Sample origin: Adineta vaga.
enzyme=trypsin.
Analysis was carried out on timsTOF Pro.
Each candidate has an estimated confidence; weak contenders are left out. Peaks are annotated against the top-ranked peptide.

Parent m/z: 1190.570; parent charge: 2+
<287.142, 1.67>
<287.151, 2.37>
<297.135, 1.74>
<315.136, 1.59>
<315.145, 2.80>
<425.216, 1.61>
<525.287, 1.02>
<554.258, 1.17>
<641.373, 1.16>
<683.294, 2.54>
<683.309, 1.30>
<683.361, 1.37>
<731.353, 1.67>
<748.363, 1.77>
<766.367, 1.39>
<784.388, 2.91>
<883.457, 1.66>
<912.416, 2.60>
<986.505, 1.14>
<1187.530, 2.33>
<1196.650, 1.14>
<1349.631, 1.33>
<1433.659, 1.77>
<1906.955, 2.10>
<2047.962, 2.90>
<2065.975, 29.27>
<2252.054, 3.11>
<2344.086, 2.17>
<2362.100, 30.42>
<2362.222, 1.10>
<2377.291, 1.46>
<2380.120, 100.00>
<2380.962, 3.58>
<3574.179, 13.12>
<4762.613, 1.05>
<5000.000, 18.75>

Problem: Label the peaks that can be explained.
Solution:
y(3) 425.216
y(4) 554.258
y(5) 683.294
y(9) 1187.530
y(11) 1433.659
y(17) 2065.975
y(18) 2252.054
b(2) 315.145
b(4) 525.287
b(6) 683.361
b(7) 784.388
y(17)-H2O 2047.962
b(2)-H2O 297.135
a(2) 287.151
precursor 2380.120

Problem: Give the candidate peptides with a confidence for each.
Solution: QWPIGTTYFVDEFIEEYSR
How sure: 99%

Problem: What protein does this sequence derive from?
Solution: Uncharacterized protein (EDS130_LOCUS3011, A0A813QBW6, Adineta ricciae), residues 337 to 355; it is shared, with other genes numbering 2.

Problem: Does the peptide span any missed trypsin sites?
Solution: No missed cleavages.

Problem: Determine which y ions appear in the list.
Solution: y3, y4, y5, y9, y11, y17 and y18.

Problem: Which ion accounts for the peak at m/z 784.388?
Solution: The peak at m/z 784.388 is assigned to b(7), which represents the first 7 residues (QWPIGTT), charge 1+.